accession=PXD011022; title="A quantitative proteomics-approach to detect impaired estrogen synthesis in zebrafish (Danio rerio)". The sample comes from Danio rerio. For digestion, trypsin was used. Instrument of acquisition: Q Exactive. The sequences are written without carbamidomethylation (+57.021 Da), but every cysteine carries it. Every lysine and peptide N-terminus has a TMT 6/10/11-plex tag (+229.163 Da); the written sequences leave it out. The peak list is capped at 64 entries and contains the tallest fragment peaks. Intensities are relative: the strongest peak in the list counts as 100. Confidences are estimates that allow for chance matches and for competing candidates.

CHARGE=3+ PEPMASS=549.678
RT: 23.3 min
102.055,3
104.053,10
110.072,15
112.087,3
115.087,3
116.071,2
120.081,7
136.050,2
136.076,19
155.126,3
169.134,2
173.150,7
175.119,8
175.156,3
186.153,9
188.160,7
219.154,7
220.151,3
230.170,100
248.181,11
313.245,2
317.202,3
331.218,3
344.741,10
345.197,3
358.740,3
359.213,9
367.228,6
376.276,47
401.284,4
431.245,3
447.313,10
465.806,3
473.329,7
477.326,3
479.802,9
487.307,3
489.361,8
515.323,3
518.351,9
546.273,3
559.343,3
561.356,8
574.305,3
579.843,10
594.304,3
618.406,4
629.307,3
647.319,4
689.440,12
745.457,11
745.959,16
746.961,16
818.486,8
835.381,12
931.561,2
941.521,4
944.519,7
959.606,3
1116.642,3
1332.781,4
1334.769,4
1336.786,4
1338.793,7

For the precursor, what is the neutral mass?
M = (m/z − 1.00728) × 3 = 1646.012 Da.

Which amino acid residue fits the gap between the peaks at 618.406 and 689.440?
They sit 71.034 apart, and that matches alanine (A) (residue mass 71.037).

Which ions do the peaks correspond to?
ion	m/z
y1+ +K	376.276
y2+ +L	489.361
y3+ +E	618.406
y4+ +A	689.440
y5+ +E	818.486
y6+ +I	931.561
b1+ +E	359.213
b2++ +K	358.740
b4++ +IE	479.802
b5++ +A	515.323
b6++ +E	579.843
a1+	331.218
imm E	102.055
cleaved tag	230.170

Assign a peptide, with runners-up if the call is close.
EKIEAELK, probability 99%